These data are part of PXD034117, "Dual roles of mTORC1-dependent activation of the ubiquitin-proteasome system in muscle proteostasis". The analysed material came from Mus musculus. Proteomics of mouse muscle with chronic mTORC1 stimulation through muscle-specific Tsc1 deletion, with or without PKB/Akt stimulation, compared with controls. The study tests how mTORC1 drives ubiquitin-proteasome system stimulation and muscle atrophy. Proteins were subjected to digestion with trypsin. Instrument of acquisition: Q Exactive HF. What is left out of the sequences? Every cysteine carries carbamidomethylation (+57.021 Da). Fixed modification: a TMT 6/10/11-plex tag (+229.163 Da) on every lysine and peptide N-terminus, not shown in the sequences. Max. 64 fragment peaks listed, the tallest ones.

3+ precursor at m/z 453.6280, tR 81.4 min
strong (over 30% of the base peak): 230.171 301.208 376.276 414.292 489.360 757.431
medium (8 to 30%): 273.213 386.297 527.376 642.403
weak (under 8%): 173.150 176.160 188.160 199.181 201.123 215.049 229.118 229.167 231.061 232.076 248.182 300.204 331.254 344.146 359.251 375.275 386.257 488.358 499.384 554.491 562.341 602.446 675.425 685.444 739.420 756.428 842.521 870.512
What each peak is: 376.276 y1 +K; 489.360 y2 +L; 602.446 y3 +L; 301.208 b1 +A; 414.292 b2 +I; 527.376 b3 +L; 642.403 b4 +D; 757.431 b5 +D; 870.512 b6 +L; 359.251 y1-NH3; 739.420 b5-H2O; 273.213 a1; 386.297 a2; 499.384 a3; 842.521 a6; 201.123 internal-LD-CO; 229.118 internal-LD; 231.061 internal-DD; 344.146 internal-LDD; 230.171 tag ion
Proposed peptide: AILDDLLK, 99%
Theoretical neutral mass: 1357.8586 Da; Precursor mass error: +2.6 ppm; Matched intensity: 91%; Cleavages seen: 7 of 7; Taxon: Mus musculus; Stretches of unproven order: none